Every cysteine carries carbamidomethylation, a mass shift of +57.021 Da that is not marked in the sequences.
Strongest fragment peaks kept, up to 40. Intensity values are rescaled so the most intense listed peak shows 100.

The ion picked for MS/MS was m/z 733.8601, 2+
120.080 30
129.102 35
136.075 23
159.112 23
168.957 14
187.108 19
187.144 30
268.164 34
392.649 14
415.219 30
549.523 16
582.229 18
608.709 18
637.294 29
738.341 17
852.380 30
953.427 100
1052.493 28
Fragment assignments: 637.294 y6, 738.341 y7 +T, 852.380 y8 +N, 953.427 y9 +T, 1052.493 y10 +V, 187.108 b2 +VS, 415.219 b4 +VE, 129.102 y1-H2O, 268.164 b3-H2O, 159.112 a2, 120.080 immonium F
Matches: {"VSVEVTNTGNFDGK": "90%"}
Matched intensity: 74%
Cleavages seen: 6 of 13
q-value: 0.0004
From protein: beta-glucosidase (SAMN05444388_11717, A0A1M5VEF9)
Location: 665-678
Measured neutral mass: 1465.706 Da
Order not shown by the fragments: V1-S2, V3-E4, G9-K14

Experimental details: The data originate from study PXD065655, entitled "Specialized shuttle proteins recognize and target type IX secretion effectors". Taxon: Flavobacterium johnsoniae. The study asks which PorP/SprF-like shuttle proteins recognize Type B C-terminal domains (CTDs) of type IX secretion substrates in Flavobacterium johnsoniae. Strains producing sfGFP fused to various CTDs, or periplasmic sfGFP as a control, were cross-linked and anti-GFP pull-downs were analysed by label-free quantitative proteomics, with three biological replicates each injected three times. Conditions of this sample: strain: CJ1827 (streptomycin-resistant derivative of ATCC 17061); material: cell lysate; medium: Casitone Yeast Extract (CYE); extract: anti-GFP co-immunoprecipitation after DSSO cross-linking. Protein digestion was performed with trypsin. Which instrument? Q Exactive Plus. Processing: isotope clusters collapsed and converted to charge 1; other peaks left as measured.